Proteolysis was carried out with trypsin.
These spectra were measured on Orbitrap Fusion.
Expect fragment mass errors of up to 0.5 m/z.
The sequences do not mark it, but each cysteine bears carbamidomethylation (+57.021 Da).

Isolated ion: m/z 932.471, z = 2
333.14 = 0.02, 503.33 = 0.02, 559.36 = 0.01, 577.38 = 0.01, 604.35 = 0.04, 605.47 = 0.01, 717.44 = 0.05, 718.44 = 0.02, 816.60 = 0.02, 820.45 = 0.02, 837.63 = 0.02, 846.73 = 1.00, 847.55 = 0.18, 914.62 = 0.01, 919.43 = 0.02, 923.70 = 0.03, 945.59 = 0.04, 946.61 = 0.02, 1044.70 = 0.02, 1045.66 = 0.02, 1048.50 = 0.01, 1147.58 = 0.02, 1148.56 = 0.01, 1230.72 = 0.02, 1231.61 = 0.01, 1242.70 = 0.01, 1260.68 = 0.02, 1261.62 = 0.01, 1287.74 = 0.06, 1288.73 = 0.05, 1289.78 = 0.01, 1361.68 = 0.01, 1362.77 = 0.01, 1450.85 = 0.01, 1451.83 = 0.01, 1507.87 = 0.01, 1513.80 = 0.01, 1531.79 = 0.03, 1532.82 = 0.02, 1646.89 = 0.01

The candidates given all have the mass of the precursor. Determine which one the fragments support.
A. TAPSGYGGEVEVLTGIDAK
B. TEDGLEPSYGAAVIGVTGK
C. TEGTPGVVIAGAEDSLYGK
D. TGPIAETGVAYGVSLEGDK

Option: A; peptide: TAPSGYGGEVEVLTGIDAK.

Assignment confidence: very high, 99%
Annotated peaks: 503.33 is y5 | 604.35 is y6 | 605.47 is y6 M+1 | 717.44 is y7 | 718.44 is y7 M+1 | 816.60 is y8 | 820.45 is b9 | 837.63 is y17-H2O²⁺ | 846.73 is y17²⁺ | 919.43 is b10 | 923.70 is p-H2O²⁺ | 945.59 is y9 | 946.61 is y9 M+1 | 1044.70 is y10 | 1045.66 is y10 M+1 | 1048.50 is b11 | 1147.58 is b12 | 1148.56 is b12 M+1 | 1242.70 is b13-H2O | 1260.68 is b13 | 1261.62 is b13 M+1 | 1287.74 is y13 | 1288.73 is y13 M+1 | 1361.68 is b14 | 1362.77 is b14 M+1 | 1513.80 is b16-H2O | 1531.79 is b16 | 1532.82 is b16 M+1 | 1646.89 is b17